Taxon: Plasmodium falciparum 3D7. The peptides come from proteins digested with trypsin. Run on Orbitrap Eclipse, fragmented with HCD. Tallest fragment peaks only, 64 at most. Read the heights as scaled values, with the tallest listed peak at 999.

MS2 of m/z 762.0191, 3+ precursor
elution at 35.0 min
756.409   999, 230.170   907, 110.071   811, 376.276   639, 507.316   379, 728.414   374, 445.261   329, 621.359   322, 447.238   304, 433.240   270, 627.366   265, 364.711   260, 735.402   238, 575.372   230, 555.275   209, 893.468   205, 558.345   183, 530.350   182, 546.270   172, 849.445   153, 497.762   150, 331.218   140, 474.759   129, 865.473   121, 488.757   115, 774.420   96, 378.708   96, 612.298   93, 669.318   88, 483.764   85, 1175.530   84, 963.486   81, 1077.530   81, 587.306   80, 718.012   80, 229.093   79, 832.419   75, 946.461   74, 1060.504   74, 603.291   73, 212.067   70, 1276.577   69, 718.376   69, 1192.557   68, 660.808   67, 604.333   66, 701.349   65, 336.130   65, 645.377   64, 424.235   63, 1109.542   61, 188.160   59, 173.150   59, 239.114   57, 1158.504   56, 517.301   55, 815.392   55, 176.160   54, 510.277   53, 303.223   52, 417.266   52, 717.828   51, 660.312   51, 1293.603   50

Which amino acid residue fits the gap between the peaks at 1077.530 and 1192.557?
Peak-to-peak difference 115.027; matches aspartate (D), residue mass 115.027.

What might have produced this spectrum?
(tmt)-TNIS(ph)EHTDNNNNNMK(tmt)
P(correct): 0.98

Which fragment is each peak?
756.409 is b5-H3PO4, 230.170 is tag ion, 110.071 is H immonium, 376.276 is y1, 507.316 is y2, 445.261 is b2, 621.359 is y3, 447.238 is b6-H3PO4 2+, 627.366 is b4-H3PO4, 735.402 is y4, 555.275 is b8-H3PO4 2+, 893.468 is b6-H3PO4, 558.345 is b3, 530.350 is a3, 849.445 is y5, 497.762 is b7-H3PO4 2+, 331.218 is b1, 612.298 is b9-H3PO4 2+, 669.318 is b10-H3PO4 2+, 1175.530 is y8-NH3, 963.486 is y6, 1077.530 is y7, 229.093 is internal NN, 832.419 is y5-NH3, 946.461 is y6-NH3, 1060.504 is y7-NH3, 1276.577 is y9-NH3, 718.376 is y4-NH3, 1192.557 is y8, 604.333 is y3-NH3, 1109.542 is b8-H3PO4, 239.114 is internal HT, 303.223 is a1, 417.266 is a2, 1293.603 is y9

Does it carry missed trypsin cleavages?
Zero missed sites.

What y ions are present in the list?
y1, y2, y3, y4, y5, y6, y7, y8 and y9.

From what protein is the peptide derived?
Uncharacterized protein (PF3D7_1313800, C0H5B3), residues 844 to 858.